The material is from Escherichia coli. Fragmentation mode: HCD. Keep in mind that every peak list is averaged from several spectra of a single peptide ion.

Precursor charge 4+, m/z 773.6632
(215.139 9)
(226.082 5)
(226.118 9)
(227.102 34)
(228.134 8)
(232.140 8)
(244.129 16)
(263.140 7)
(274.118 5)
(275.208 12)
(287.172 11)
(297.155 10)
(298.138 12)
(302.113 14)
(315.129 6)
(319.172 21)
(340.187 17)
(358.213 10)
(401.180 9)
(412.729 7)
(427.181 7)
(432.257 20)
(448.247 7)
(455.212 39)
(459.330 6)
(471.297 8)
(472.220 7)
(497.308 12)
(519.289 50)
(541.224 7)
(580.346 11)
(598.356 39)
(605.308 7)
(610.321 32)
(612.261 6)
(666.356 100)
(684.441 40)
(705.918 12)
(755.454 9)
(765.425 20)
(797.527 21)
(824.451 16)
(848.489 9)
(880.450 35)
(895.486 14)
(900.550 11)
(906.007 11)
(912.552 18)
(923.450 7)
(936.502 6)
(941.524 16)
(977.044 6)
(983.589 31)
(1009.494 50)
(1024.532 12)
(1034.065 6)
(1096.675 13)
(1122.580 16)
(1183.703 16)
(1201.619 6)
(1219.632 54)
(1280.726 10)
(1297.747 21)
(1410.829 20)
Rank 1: TGKPITPEAEN[+0.9840]AADWVLNSLADLPQAIKK
How sure: 0.99
Could also be: none in contention
Modified residues: deamidation on N11
Formula: C138H223N35O45
Intensity explained: 41%
Protein match: D-glycero-beta-D-manno-heptose-1,7-bisphosphate 7-phosphatase (gmhB, P63228)
Organism: Escherichia coli
Residues the ladder does not order: T1-K3, P4-I5, P7-E8, P24-Q25, A26-I27
Annotation: {"275.208": "y2", "287.172": "b3", "297.155": "internal PQA", "298.138": "internal PEA", "401.180": "internal DWV", "412.729": "b8(2+)", "427.181": "internal PEAE", "448.247": "b9(2+)", "459.330": "y4", "472.220": "internal ADWV", "497.308": "b5", "580.346": "b6-18", "598.356": "b6", "684.441": "y6", "705.918": "y13(2+)", "755.454": "y14(2+)", "797.527": "y7", "824.451": "b8", "848.489": "y15(2+)", "895.486": "b9", "906.007": "y16(2+)", "912.552": "y8", "941.524": "y17(2+)", "977.044": "y18(2+)", "983.589": "y9", "1024.532": "b10", "1096.675": "y10", "1183.703": "y11", "1280.726": "y12-17", "1297.747": "y12", "1410.829": "y13"}